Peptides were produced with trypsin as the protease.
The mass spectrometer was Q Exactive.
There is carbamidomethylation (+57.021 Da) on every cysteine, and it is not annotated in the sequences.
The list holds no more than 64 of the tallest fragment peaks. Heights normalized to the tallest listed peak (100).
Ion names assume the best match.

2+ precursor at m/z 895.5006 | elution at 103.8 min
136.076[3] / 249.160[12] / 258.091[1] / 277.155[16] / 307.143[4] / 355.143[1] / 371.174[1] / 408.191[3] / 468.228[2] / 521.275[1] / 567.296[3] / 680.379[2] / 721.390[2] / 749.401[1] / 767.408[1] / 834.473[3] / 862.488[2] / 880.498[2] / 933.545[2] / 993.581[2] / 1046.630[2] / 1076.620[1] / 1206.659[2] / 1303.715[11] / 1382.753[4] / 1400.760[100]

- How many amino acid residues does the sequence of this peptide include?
  The peptide has 15 residues.

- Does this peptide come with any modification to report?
  No, none.

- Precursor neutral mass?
  Multiplying (m/z − 1.00728) by 2 gives a neutral mass of 1788.987 Da.

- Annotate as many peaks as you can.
  - y2, 307.14
- y3, 408.19
- y4, 521.28
- y6, 721.39
- y7, 834.47
- y8, 933.55
- y9, 1046.63
- y10, 1206.66
- y11, 1303.72
- y12, 1400.76
- b2, 277.16
- y12-H2O, 1382.75
- a2, 249.16
- int. PC, 258.09
- int. PPC, 355.14
- int. PCL, 371.17
- int. IPPC, 468.23
- int. PPCLV, 567.30
- int. PPCLVL, 680.38
- imm Y, 136.08

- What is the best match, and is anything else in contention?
  YLIPPCLVLSLLTCK, probability 0.99

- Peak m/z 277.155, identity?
  It is b2 at m/z 277.155: the first 2 residues (YL), charge 1+.

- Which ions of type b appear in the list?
  b2.

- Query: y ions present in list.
  y2, y3, y4, y6, y7, y8, y9, y10, y11 and y12.